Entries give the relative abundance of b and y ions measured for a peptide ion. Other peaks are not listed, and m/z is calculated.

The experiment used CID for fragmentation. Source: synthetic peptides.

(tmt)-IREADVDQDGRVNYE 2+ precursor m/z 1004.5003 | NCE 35
• moz = 1509.6453 I = 3.0 label = y13
• moz = 1380.6027 I = 5.0 label = y12
• moz = 1328.6644 I = 1.0 label = b10
• moz = 1309.5656 I = 3.0 label = y11
• moz = 1271.6429 I = 82.0 label = b9
• moz = 1194.5386 I = 58.0 label = y10
• moz = 1156.6160 I = 3.0 label = b8
• moz = 1095.4701 I = 3.0 label = y9
• moz = 1028.5574 I = 81.0 label = b7
• moz = 980.4432 I = 39.0 label = y8
• moz = 930.9737 I = 25.0 label = b14^2
• moz = 913.5305 I = 7.0 label = b6
• moz = 852.3846 I = 4.0 label = y7
• moz = 849.4421 I = 11.0 label = b13^2
• moz = 833.3768 I = 4.0 label = y14^2
• moz = 814.4620 I = 89.0 label = b5
• moz = 792.4206 I = 5.0 label = b12^2
• moz = 742.8864 I = 12.0 label = b11^2
• moz = 737.3577 I = 100.0 label = y6
• moz = 699.4351 I = 5.0 label = b4
• moz = 680.3362 I = 1.0 label = y5
• moz = 664.8358 I = 5.0 label = b10^2
• moz = 655.2864 I = 2.0 label = y11^2
• moz = 636.3251 I = 6.0 label = b9^2
• moz = 628.3979 I = 5.0 label = b3
• moz = 514.7823 I = 3.0 label = b7^2
• moz = 499.3554 I = 5.0 label = b2
• moz = 343.2543 I = 2.0 label = b1

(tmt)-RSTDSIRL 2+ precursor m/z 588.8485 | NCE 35
• moz = 889.4941 I = 4.0 label = b6
• moz = 791.4258 I = 11.0 label = y7
• moz = 776.4100 I = 2.0 label = b5
• moz = 704.3937 I = 2.0 label = y6
• moz = 689.3780 I = 96.0 label = b4
• moz = 603.3461 I = 1.0 label = y5
• moz = 574.3510 I = 6.0 label = b3
• moz = 523.3012 I = 82.0 label = b7^2
• moz = 488.3191 I = 100.0 label = y4
• moz = 473.3033 I = 2.0 label = b2
• moz = 445.2507 I = 3.0 label = b6^2
• moz = 401.2871 I = 2.0 label = y3
• moz = 388.7086 I = 1.0 label = b5^2
• moz = 386.2713 I = 6.0 label = b1
• moz = 345.1926 I = 6.0 label = b4^2
• moz = 288.2030 I = 1.0 label = y2

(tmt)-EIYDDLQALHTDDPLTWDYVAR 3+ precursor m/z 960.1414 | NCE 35
• moz = 1758.8384 I = 4.0 label = b13
• moz = 1701.8231 I = 2.0 label = y14
• moz = 1643.8114 I = 1.0 label = b12
• moz = 1588.7390 I = 13.0 label = y13
• moz = 1528.7845 I = 2.0 label = b11
• moz = 1451.6802 I = 24.0 label = y12
• moz = 1427.7368 I = 3.0 label = b10
• moz = 1352.6526 I = 15.0 label = b21^2
• moz = 1350.6324 I = 14.0 label = y11
• moz = 1317.1340 I = 10.0 label = b20^2
• moz = 1290.6779 I = 35.0 label = b9
• moz = 1267.5999 I = 10.0 label = b19^2
• moz = 1260.6057 I = 9.0 label = y21^2
• moz = 1235.6055 I = 12.0 label = y10
• moz = 1204.0637 I = 11.0 label = y20^2
• moz = 1186.0682 I = 25.0 label = b18^2
• moz = 1177.5939 I = 24.0 label = b8
• moz = 1128.5547 I = 3.0 label = b17^2
• moz = 1122.5320 I = 7.0 label = y19^2
• moz = 1120.5786 I = 81.0 label = y9
• moz = 1106.5568 I = 15.0 label = b7
• moz = 1065.0186 I = 7.0 label = y18^2
• moz = 1035.5151 I = 6.0 label = b16^2
• moz = 1023.5258 I = 4.0 label = y8
• moz = 1007.5051 I = 16.0 label = y17^2
• moz = 984.9912 I = 5.0 label = b15^2
• moz = 978.4982 I = 13.0 label = b6
• moz = 928.4492 I = 49.0 label = b14^2
• moz = 910.4418 I = 19.0 label = y7
• moz = 886.9338 I = 8.0 label = y15^2
• moz = 879.9229 I = 100.0 label = b13^2
• moz = 865.4141 I = 41.0 label = b5
• moz = 851.4152 I = 10.0 label = y14^2
• moz = 822.4094 I = 13.0 label = b12^2
• moz = 809.3940 I = 12.0 label = y6
• moz = 794.8732 I = 23.0 label = y13^2
• moz = 764.8959 I = 15.0 label = b11^2
• moz = 750.3871 I = 19.0 label = b4
• moz = 726.3437 I = 7.0 label = y12^2
• moz = 714.3721 I = 15.0 label = b10^2
• moz = 675.8199 I = 9.0 label = y11^2
• moz = 635.3602 I = 6.0 label = b3
• moz = 623.3148 I = 5.0 label = y5
• moz = 618.3064 I = 5.0 label = y10^2
• moz = 560.7929 I = 6.0 label = y9^2
• moz = 508.2878 I = 16.0 label = y4
• moz = 472.2969 I = 9.0 label = b2
• moz = 455.7245 I = 3.0 label = y7^2
• moz = 359.2128 I = 6.0 label = b1
• moz = 345.2245 I = 4.0 label = y3

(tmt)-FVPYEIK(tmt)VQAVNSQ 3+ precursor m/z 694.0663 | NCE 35
• moz = 967.5612 I = 45.0 label = b13^2
• moz = 924.0452 I = 30.0 label = b12^2
• moz = 867.0237 I = 100.0 label = b11^2
• moz = 865.4657 I = 2.0 label = b5
• moz = 817.4895 I = 39.0 label = b10^2
• moz = 802.9459 I = 4.0 label = y12^2
• moz = 781.9709 I = 47.0 label = b9^2
• moz = 745.3839 I = 4.0 label = y7
• moz = 717.9417 I = 13.0 label = b8^2
• moz = 672.8879 I = 15.0 label = y10^2
• moz = 668.4075 I = 14.0 label = b7^2
• moz = 646.3155 I = 16.0 label = y6
• moz = 608.3666 I = 4.0 label = y9^2
• moz = 518.2569 I = 8.0 label = y5
• moz = 476.3070 I = 3.0 label = b2
• moz = 447.2198 I = 4.0 label = y4
• moz = 377.2386 I = 4.0 label = b1
• moz = 348.1514 I = 8.0 label = y3
• moz = 234.1084 I = 2.0 label = y2

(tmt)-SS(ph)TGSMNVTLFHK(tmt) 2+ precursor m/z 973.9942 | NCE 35
• moz = 1630.7861 I = 3.0 label = y12
• moz = 1571.7126 I = 28.0 label = b12
• moz = 1463.7878 I = 40.0 label = y11
• moz = 1434.6538 I = 18.0 label = b11
• moz = 1362.7401 I = 22.0 label = y10
• moz = 1305.7186 I = 17.0 label = y9
• moz = 1287.5853 I = 12.0 label = b10
• moz = 1218.6866 I = 25.0 label = y8
• moz = 1174.5012 I = 15.0 label = b9
• moz = 1087.6461 I = 27.0 label = y7
• moz = 1073.4536 I = 16.0 label = b8
• moz = 974.3852 I = 1.0 label = b7
• moz = 874.5348 I = 98.0 label = y5
• moz = 860.3422 I = 11.0 label = b6
• moz = 786.3600 I = 97.0 label = b12^2
• moz = 773.4871 I = 32.0 label = y4
• moz = 732.3975 I = 12.0 label = y11^2
• moz = 729.3018 I = 4.0 label = b5
• moz = 681.8737 I = 2.0 label = y10^2
• moz = 660.4031 I = 58.0 label = y3
• moz = 653.3630 I = 5.0 label = y9^2
• moz = 642.2697 I = 11.0 label = b4
• moz = 609.8469 I = 3.0 label = y8^2
• moz = 585.2483 I = 5.0 label = b3
• moz = 544.3267 I = 11.0 label = y7^2
• moz = 513.3347 I = 53.0 label = y2
• moz = 487.3052 I = 18.0 label = y6^2
• moz = 484.2006 I = 10.0 label = b2
• moz = 376.2757 I = 100.0 label = y1
• moz = 317.2022 I = 9.0 label = b1

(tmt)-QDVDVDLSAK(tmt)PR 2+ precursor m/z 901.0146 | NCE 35
• moz = 1626.9103 I = 5.0 label = b11
• moz = 1529.8575 I = 13.0 label = b10
• moz = 1443.8004 I = 15.0 label = y11
• moz = 1328.7736 I = 43.0 label = y10
• moz = 1229.7051 I = 23.0 label = y9
• moz = 1172.5996 I = 7.0 label = b9
• moz = 1114.6782 I = 72.0 label = y8
• moz = 1101.5625 I = 3.0 label = b8
• moz = 1015.6097 I = 18.0 label = y7
• moz = 1014.5305 I = 9.0 label = b7
• moz = 901.4465 I = 1.0 label = b6
• moz = 813.9588 I = 4.0 label = b11^2
• moz = 787.4988 I = 28.0 label = y5
• moz = 786.4195 I = 22.0 label = b5
• moz = 765.4324 I = 15.0 label = b10^2
• moz = 722.4039 I = 2.0 label = y11^2
• moz = 700.4667 I = 7.0 label = y4
• moz = 687.3511 I = 100.0 label = b4
• moz = 664.8904 I = 15.0 label = y10^2
• moz = 629.4296 I = 32.0 label = y3
• moz = 615.3562 I = 3.0 label = y9^2
• moz = 572.3242 I = 14.0 label = b3
• moz = 557.8427 I = 4.0 label = y8^2
• moz = 473.2557 I = 61.0 label = b2
• moz = 450.7950 I = 4.0 label = y6^2
• moz = 358.2288 I = 14.0 label = b1
• moz = 272.1717 I = 3.0 label = y2

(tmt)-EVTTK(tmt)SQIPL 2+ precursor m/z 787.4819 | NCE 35
• moz = 1345.8091 I = 3.0 label = b8
• moz = 1232.7251 I = 1.0 label = b7
• moz = 1215.7510 I = 1.0 label = y9
• moz = 1116.6826 I = 2.0 label = y8
• moz = 721.9346 I = 11.0 label = b9^2
• moz = 673.4082 I = 100.0 label = b8^2
• moz = 660.3766 I = 3.0 label = b4
• moz = 616.8661 I = 28.0 label = b7^2
• moz = 608.3792 I = 3.0 label = y9^2
• moz = 552.8369 I = 1.0 label = b6^2
• moz = 509.3209 I = 3.0 label = b5^2
• moz = 458.2812 I = 1.0 label = b2
• moz = 359.2128 I = 2.0 label = b1

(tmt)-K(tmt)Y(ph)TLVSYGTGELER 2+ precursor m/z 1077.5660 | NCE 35
• moz = 1980.0132 I = 17.0 label = b13
• moz = 1850.9706 I = 3.0 label = b12
• moz = 1737.8865 I = 8.0 label = b11
• moz = 1608.8439 I = 1.0 label = b10
• moz = 1567.7040 I = 8.0 label = y13
• moz = 1551.8224 I = 2.0 label = b9
• moz = 1450.7748 I = 4.0 label = b8
• moz = 1393.7533 I = 4.0 label = b7
• moz = 1324.6743 I = 9.0 label = y12
• moz = 1230.6899 I = 4.0 label = b6
• moz = 1223.6266 I = 11.0 label = y11
• moz = 1143.6580 I = 63.0 label = b5
• moz = 1110.5426 I = 16.0 label = y10
• moz = 1044.5895 I = 22.0 label = b4
• moz = 1011.4742 I = 100.0 label = y9
• moz = 990.5102 I = 33.0 label = b13^2
• moz = 931.5054 I = 9.0 label = b3
• moz = 925.9889 I = 10.0 label = b12^2
• moz = 924.4421 I = 27.0 label = y8
• moz = 869.4469 I = 13.0 label = b11^2
• moz = 830.4578 I = 18.0 label = b2
• moz = 804.9256 I = 2.0 label = b10^2
• moz = 784.3557 I = 2.0 label = y13^2
• moz = 776.4149 I = 3.0 label = b9^2
• moz = 761.3788 I = 30.0 label = y7
• moz = 725.8910 I = 3.0 label = b8^2
• moz = 704.3574 I = 9.0 label = y6
• moz = 697.3802 I = 2.0 label = b7^2
• moz = 603.3097 I = 14.0 label = y5
• moz = 587.4281 I = 24.0 label = b1
• moz = 546.2882 I = 2.0 label = y4
• moz = 417.2456 I = 13.0 label = y3

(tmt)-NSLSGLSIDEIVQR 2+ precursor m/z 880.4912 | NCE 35
• moz = 1585.8635 I = 2.0 label = b13
• moz = 1457.8049 I = 2.0 label = b12
• moz = 1416.7693 I = 5.0 label = y13
• moz = 1358.7365 I = 4.0 label = b11
• moz = 1329.7373 I = 5.0 label = y12
• moz = 1245.6525 I = 12.0 label = b10
• moz = 1216.6532 I = 19.0 label = y11
• moz = 1129.6212 I = 14.0 label = y10
• moz = 1116.6099 I = 57.0 label = b9
• moz = 1072.5997 I = 4.0 label = y9
• moz = 1001.5829 I = 7.0 label = b8
• moz = 959.5156 I = 20.0 label = y8
• moz = 888.4988 I = 9.0 label = b7
• moz = 801.4668 I = 28.0 label = b6
• moz = 759.3995 I = 10.0 label = y6
• moz = 688.3827 I = 19.0 label = b5
• moz = 644.3726 I = 100.0 label = y5
• moz = 631.3613 I = 19.0 label = b4
• moz = 608.8303 I = 1.0 label = y11^2
• moz = 544.3292 I = 23.0 label = b3
• moz = 515.3300 I = 26.0 label = y4
• moz = 480.2614 I = 1.0 label = y8^2
• moz = 431.2452 I = 20.0 label = b2
• moz = 402.2459 I = 5.0 label = y3
• moz = 344.2131 I = 15.0 label = b1
• moz = 303.1775 I = 2.0 label = y2

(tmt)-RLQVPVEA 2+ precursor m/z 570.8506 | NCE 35
• moz = 922.6036 I = 9.0 label = b6
• moz = 726.4824 I = 23.0 label = b4
• moz = 627.4139 I = 6.0 label = b3
• moz = 526.3267 I = 100.0 label = b7^2
• moz = 514.2871 I = 3.0 label = y5
• moz = 499.3554 I = 2.0 label = b2
• moz = 461.8054 I = 28.0 label = b6^2
• moz = 415.2187 I = 12.0 label = y4
• moz = 412.2712 I = 20.0 label = b5^2
• moz = 386.2713 I = 2.0 label = b1
• moz = 363.7448 I = 6.0 label = b4^2
• moz = 219.0975 I = 2.0 label = y2